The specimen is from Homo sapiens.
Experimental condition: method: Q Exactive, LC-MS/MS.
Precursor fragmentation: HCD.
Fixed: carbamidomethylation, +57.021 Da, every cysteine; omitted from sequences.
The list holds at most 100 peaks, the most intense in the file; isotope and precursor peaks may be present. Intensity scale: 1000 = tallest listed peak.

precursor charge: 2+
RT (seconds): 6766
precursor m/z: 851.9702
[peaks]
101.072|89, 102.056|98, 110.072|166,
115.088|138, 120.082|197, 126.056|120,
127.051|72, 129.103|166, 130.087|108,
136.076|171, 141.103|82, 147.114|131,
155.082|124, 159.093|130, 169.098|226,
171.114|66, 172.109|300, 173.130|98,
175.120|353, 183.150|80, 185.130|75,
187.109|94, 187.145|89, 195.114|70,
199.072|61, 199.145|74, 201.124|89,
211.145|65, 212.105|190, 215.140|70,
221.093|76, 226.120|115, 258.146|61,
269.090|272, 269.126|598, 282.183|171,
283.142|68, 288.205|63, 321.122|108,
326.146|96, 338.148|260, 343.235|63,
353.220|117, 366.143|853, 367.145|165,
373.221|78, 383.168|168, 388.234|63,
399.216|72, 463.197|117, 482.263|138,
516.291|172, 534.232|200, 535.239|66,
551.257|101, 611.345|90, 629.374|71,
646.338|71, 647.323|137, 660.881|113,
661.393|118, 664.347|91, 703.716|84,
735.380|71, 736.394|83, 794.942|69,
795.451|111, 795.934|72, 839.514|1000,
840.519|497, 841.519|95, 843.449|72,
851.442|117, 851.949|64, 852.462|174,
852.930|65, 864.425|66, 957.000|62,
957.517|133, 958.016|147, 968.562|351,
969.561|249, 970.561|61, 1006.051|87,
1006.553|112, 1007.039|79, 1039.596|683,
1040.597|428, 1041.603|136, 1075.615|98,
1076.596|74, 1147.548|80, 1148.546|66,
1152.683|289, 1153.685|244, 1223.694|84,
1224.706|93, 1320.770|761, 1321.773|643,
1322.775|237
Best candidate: GGPGNPALAEPLIQNVR [99%]
Formula: C74H123N23O23 | Monoisotopic mass: 1701.9162 Da | Precursor mass error: +5.7 ppm | Share of listed intensity explained: 68% | Cleavages seen: 13 of 16 | Source protein: Carbamoyl-phosphate synthase [ammonia], mitochondrial (CPS1, P31327) | Position in protein: 263-279 | Measured neutral mass: 1701.926 Da | Order taken from the database: P11-L12, N15-V16
Identified fragments: 101.072 Imm-Q | 102.056 Imm-E | 141.103 internal-PA-CO | 155.082 internal-GP | 169.098 internal-PA | 175.120 y1 | 183.150 internal-PL-CO | 185.130 internal-AL | 211.145 internal-PL | 212.105 b3 | 269.126 b4 | 282.183 internal-PAL | 283.142 internal-NPA | 326.146 internal-GPGN | 353.220 internal-PALA | 366.143 b5-NH3 | 367.145 b5-NH3 isotope | 383.168 b5 | 388.234 y3 | 463.197 b6-NH3 | 482.263 internal-PALAE | 516.291 y4 | 534.232 b7-NH3 | 535.239 b7-NH3 isotope | 551.257 b7 | 629.374 y5 | 646.338 b8-H2O | 647.323 b8-NH3 | 660.881 y12++ | 664.347 b8 | 735.380 b9 | 794.942 y15++ | 795.451 y15++ isotope | 839.514 y7 | 840.519 y7 isotope | 841.519 y7 2nd isotope | 843.449 precursor-NH3++ | 864.425 b10 | 968.562 y8 | 969.561 y8 isotope | 970.561 y8 2nd isotope | 1039.596 y9 | 1040.597 y9 isotope | 1041.603 y9 2nd isotope | 1152.683 y10 | 1153.685 y10 isotope | 1223.694 y11 | 1224.706 y11 isotope | 1320.770 y12 | 1321.773 y12 isotope | 1322.775 y12 2nd isotope